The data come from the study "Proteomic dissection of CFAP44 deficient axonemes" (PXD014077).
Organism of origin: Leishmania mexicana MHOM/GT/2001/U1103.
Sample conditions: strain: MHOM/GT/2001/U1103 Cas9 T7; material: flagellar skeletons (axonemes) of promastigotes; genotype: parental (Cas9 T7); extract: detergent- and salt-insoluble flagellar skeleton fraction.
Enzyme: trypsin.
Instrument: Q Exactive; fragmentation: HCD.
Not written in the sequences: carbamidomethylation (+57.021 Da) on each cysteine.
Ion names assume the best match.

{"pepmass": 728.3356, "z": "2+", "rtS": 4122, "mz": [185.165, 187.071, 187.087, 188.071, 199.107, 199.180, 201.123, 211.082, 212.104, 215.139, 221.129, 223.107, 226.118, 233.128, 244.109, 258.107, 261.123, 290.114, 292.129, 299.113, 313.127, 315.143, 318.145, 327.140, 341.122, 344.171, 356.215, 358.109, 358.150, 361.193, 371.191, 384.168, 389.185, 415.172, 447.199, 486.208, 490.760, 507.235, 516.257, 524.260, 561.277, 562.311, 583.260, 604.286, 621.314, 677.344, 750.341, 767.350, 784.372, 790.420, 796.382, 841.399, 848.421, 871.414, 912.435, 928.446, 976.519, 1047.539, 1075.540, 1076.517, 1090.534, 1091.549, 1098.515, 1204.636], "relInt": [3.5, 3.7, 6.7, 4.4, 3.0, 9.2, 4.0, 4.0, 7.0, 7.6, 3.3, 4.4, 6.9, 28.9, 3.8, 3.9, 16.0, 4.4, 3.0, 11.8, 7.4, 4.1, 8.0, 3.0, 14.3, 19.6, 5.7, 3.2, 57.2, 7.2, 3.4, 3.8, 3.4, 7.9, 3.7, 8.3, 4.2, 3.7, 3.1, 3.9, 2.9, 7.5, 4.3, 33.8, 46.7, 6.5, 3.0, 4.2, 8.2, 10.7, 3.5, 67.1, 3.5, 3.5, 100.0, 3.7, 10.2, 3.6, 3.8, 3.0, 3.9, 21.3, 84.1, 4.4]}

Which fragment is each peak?
| m/z | ion |
|---|---|
| 233.128 | internal-YP-CO |
| 244.109 | internal-GW |
| 261.123 | internal-YP |
| 292.129 | internal-AGY |
| 315.143 | internal-WAG |
| 318.145 | internal-GYP |
| 341.122 | b3-NH3 |
| 344.171 | y2-NH3 |
| 358.150 | b3 |
| 447.199 | internal-PYW |
| 507.235 | y3-NH3 |
| 524.260 | y3 |
| 604.286 | y4-NH3 |
| 621.314 | y4 |
| 767.350 | y5-NH3 |
| 784.372 | y5 |
| 841.399 | y6 |
| 912.435 | y7 |
| 1098.515 | y8 |

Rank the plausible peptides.
NGWWAGYPYWR
Match confidence: very strong, 99%

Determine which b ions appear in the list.
b3.

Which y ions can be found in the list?
y3, y4, y5, y6, y7 and y8.

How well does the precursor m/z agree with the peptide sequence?
Calc. m/z 728.3333, error +3.2 ppm.

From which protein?
Uncharacterized protein (LMXM_03_0960, E9AJY0), residues 52 to 62.